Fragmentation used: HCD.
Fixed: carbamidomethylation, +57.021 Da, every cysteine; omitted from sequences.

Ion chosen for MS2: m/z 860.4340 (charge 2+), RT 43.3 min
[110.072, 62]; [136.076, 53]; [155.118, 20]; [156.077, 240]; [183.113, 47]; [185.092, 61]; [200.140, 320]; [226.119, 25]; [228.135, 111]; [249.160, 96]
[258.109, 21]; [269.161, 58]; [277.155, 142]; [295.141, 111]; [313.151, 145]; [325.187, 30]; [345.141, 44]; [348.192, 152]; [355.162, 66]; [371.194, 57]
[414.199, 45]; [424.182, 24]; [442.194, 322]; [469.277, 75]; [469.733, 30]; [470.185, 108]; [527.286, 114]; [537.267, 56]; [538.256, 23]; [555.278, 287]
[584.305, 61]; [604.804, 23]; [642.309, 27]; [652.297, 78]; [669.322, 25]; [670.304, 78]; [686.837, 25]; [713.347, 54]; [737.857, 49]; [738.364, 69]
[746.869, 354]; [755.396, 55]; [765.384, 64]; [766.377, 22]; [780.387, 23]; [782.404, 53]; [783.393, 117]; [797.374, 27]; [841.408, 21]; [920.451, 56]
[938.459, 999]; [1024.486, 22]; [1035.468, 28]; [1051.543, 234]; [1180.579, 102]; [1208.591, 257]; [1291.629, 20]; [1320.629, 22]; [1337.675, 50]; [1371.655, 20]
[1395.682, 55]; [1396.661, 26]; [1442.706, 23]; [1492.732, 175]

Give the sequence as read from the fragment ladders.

The precursor, m/z 860.4340 with charge state 2+, has neutral mass 1718.853 Da.

y series, read from the C-terminus, starting from water plus a proton (19.018):
y1 156.077: +137.059 = H
y2 269.161: +113.084 = L/I
y4 469.277: +200.116 = possibly L/I + S, or T + V
y5 584.305: +115.028 = D
y6 713.347: +129.042 = E
y7 841.408: +128.061 = Q
y8 938.459: +97.051 = P
y9 1051.543: +113.084 = L/I
y10 1180.579: +129.036 = E
y12 1395.682: +215.103 = possibly N + T, or Q + S
y13 1492.732: +97.050 = P
Last y ion to MH+: 227.13 = possibly A + R, or L/I + N, or Q + V

b-ion series, N-terminus onward, starting at 1.007 (a proton):
b2 228.135: +227.128 = possibly A + R, or L/I + N, or Q + V
b3 325.187: +97.052 = P
b ion 669.322: +344.135 = an open gap
b ion 782.404: +113.082 = L/I

The steps fix [gap 227.128]P[gap 215.103]ELPQED[gap 200.116]LH, where a mass stands for residues that they leave open. Any L could be I.

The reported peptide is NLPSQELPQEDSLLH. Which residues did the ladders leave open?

227.128: NL, 227.127 by calculation
215.103: SQ, 215.091 by calculation
200.116: SL, 200.116 by calculation
Total: 1718.848 Da calculated, 1718.853 Da from the precursor.

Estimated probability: 0.99
Ion assignments:
ion	m/z
imm. H	110.072
y1+	156.077
int PS	185.092
a2+	200.140
int PQ	226.119
b2+	228.135
int QE	258.109
y2+	269.161
int PSQ-H2O	295.141
int PSQ	313.151
b3+	325.187
int SQE	345.141
int PQE	355.162
int QEL	371.194
int PSQE	442.194
y4+	469.277
y8++	469.733
int PSQEL	555.278
y5+	584.305
b6-NH3+	652.297
b6+	669.322
int PQEDSL	670.304
y6+	713.347
y13-H2O++	737.857
y13-H2O++ M+1	738.364
y13++	746.869
b7-NH3+	765.384
b7+	782.404
y7+	841.408
y8-H2O+	920.451
y8+	938.459
y9+	1051.543
y10+	1180.579
y11-NH3+	1291.629
y12+	1395.682
y13+	1492.732